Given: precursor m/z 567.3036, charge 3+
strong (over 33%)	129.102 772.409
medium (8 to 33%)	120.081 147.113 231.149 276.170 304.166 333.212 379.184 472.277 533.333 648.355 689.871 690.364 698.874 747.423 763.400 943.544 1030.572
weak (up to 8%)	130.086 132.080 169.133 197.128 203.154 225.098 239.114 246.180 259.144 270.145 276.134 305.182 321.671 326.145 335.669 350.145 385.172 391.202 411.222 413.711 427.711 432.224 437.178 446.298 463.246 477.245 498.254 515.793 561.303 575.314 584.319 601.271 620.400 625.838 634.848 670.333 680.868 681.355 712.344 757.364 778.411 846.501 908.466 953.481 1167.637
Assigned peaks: 147.11 (y1) | 246.18 (y2) | 333.21 (y3) | 446.30 (y4) | 533.33 (y5) | 648.36 (y6) | 747.42 (y7) | 846.50 (y8) | 943.54 (y9) | 472.28 (y9++) | 1030.57 (y10) | 515.79 (y10++) | 1167.64 (y11) | 584.32 (y11++) | 634.85 (y12++) | 698.87 (y13++) | 772.41 (y14++) | 304.17 (b2) | 432.22 (b3) | 670.33 (b5) | 335.67 (b5++) | 757.36 (b6) | 379.18 (b6++) | 427.71 (b7++) | 953.48 (b8) | 477.25 (b8++) | 130.09 (y1-NH3) | 575.31 (y11-H2O++) | 625.84 (y12-H2O++) | 689.87 (y13-H2O++) | 690.36 (y13-NH3++) | 763.40 (y14-H2O++) | 129.10 (a1) | 276.17 (a2) | 561.30 (precursor-H2O+++) | 169.13 (int(PV-CO)) | 197.13 (int(PV)) | 225.10 (int(HS)) | 239.11 (int(TH)) | 276.13 (int(FQ)) | 326.15 (int(THS)) | 411.22 (int(PVVD)) | 498.25 (int(PVVDS)) | 120.08 (immonium F)
Candidate: [Carbamidomethyl]-VFQTHSPVVDSISVK - likely, 80%
Observed mass: 1698.889 Da

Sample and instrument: Conditions of this sample: method: data-dependent acquisition. Proteins were subjected to digestion with trypsin. Precursor fragmentation: HCD.